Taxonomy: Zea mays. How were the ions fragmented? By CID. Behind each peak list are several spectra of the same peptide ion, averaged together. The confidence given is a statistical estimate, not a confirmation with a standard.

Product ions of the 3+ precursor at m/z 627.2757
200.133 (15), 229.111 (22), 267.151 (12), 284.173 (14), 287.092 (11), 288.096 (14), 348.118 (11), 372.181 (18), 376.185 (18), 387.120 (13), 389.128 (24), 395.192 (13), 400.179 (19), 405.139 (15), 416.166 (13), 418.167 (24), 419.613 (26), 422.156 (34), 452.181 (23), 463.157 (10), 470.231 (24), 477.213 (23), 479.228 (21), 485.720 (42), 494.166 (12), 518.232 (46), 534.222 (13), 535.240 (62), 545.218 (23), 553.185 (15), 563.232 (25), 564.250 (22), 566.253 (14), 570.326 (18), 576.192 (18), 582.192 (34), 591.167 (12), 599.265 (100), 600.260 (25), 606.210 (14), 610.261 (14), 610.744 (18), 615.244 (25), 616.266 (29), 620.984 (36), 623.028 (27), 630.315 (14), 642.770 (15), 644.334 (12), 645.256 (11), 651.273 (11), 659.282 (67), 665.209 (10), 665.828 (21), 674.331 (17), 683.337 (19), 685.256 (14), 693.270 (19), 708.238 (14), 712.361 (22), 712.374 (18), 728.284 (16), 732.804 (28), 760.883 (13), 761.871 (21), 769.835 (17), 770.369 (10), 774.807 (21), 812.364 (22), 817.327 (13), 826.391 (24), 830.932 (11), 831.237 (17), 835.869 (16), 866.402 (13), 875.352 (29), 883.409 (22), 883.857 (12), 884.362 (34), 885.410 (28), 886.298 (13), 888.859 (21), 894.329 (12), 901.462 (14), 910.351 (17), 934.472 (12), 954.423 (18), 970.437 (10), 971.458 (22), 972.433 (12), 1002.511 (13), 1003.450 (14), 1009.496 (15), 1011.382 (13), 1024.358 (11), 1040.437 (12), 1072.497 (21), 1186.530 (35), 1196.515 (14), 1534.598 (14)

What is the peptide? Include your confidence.
LDNGYMDTSGNLEGEHK
Estimated confidence: near certain

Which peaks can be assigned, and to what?
- 229.111: b2
- 267.151: y2-NH3
- 284.173: y2
- 287.092: internal DNG
- 348.118: internal MDT
- 372.181: a4
- 395.192: y3-H2O
- 400.179: b4
- 470.231: y4
- 477.213: y9-NH3 2+
- 485.720: y9 2+
- 535.240: a5
- 545.218: b5-H2O
- 563.232: b5
- 599.265: y5
- 600.260: y5 13C
- 659.282: y12 2+
- 712.361: y6
- 817.327: y15-H2O 2+
- 826.391: y7
- 866.402: y8-NH3
- 875.352: y16-NH3 2+
- 883.409: y8
- 883.857: y16 2+
- 910.351: b8
- 970.437: y9
- 1186.530: y11

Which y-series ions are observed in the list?
y2, y4, y5, y6, y7, y8, y9, y11, y12 and y16.

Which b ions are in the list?
b2, b4, b5 and b8.

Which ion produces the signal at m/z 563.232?
The ion observed at m/z 563.232 is b5. It represents the first 5 residues (LDNGY), charge 1+.